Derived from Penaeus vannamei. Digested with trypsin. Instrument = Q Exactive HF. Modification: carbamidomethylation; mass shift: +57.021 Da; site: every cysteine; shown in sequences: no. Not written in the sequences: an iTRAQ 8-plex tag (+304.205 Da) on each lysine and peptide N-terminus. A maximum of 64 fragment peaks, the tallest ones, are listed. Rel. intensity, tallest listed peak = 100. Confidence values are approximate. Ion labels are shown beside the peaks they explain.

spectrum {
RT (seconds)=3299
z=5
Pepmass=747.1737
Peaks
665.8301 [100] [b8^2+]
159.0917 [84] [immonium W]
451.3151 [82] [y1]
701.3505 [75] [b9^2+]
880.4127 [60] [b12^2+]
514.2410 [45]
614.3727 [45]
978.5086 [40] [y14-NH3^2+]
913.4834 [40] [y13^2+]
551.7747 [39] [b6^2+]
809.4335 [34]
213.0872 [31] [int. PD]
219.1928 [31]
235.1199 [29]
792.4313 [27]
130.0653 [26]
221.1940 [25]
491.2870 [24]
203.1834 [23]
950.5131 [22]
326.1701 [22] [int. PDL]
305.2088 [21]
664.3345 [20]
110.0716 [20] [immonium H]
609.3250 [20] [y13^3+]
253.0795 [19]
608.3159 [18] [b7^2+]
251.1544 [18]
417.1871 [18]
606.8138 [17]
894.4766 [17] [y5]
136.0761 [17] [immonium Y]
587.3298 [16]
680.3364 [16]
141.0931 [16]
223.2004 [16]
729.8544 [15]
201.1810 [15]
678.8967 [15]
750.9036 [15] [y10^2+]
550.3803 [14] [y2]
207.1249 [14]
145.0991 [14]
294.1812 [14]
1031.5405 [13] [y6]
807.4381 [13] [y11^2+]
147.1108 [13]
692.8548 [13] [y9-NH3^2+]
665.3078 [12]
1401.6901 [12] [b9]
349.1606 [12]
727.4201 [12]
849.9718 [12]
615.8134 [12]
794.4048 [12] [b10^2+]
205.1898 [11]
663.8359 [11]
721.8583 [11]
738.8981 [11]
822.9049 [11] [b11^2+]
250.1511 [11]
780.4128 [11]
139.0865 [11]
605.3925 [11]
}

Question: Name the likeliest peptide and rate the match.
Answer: RDFTYDLDAWGDFPDLVQELHNDDVK, confident

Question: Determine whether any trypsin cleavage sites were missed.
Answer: Yes, 1; the enzyme did not cut after R1.

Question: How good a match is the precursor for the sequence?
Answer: m/z (calc) = 747.1746; error = -1.2 ppm.

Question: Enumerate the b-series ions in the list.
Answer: b6, b7, b8, b9, b10, b11 and b12.